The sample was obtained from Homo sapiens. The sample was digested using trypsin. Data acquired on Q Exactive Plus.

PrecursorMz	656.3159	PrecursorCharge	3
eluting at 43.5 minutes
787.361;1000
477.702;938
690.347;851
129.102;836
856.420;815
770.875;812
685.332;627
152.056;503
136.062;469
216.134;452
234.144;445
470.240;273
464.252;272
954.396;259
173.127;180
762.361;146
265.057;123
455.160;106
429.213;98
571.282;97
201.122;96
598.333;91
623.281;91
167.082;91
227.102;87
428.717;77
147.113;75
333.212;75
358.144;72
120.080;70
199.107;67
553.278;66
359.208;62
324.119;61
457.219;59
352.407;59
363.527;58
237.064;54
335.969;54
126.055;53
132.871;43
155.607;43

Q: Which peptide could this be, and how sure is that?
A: LSKPPFQTNPS(+79.97)PEMVSK [near certain, 99%]

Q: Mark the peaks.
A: 477.702 = y(8)++, 690.347 = y(6)+, 129.102 = y(1)-H2O+, 856.420 = y(8)-H3PO4+, 770.875 = y(14)-H3PO4++, 685.332 = int(PPFQTN), 216.134 = y(2)-H2O+, 234.144 = y(2)+, 470.240 = int(PPFQ), 464.252 = y(4)+, 954.396 = y(8)+, 173.127 = a(2)+, 265.057 = int(PS(+79.97)), 571.282 = int(PPFQT), 201.122 = b(2)+, 227.102 = int(PE), 428.717 = y(8)-H3PO4++, 147.113 = y(1)+, 333.212 = y(3)+, 358.144 = int(PEM), 120.080 = imm. F, 199.107 = int(PE-CO), 237.064 = int(PS(+79.97)-CO)

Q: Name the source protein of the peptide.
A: AT-rich interactive domain-containing protein 4B (ARID4B, Q4LE39), residues 665 to 681.

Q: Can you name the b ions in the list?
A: b2.